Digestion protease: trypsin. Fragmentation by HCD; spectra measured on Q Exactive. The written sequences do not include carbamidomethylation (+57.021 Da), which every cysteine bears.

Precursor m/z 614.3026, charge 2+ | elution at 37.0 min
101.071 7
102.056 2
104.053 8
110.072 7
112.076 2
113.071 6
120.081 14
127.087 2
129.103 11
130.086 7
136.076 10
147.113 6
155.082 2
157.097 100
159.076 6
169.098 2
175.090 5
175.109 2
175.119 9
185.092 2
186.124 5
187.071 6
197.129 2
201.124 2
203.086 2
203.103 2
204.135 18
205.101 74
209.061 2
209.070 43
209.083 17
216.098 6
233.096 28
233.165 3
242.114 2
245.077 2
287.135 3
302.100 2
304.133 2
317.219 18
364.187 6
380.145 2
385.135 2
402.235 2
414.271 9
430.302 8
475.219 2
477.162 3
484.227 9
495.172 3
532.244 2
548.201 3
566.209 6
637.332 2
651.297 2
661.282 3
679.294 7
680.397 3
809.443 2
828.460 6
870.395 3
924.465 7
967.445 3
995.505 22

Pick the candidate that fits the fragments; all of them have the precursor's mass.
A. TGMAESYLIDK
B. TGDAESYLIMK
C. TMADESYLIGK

Answer: C, TMADESYLIGK.

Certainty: 99%
Peak annotations:
* 205.10 = a2
* 233.10 = b2
* 995.51 = y9
* 317.22 = y3
* 204.14 = y2
* 129.10 = y1-H2O
* 136.08 = immonium Y
* 104.05 = immonium M
* 430.30 = y4
* 130.09 = y1-NH3
* 924.47 = y8
* 147.11 = y1
* 364.19 = internal-SYL
* 186.12 = y2-H2O
* 548.20 = b5
* 680.40 = y6
* 495.17 = internal-DESY
* 102.06 = immonium E
* 304.13 = b3
* 380.15 = internal-ESY
* 809.44 = y7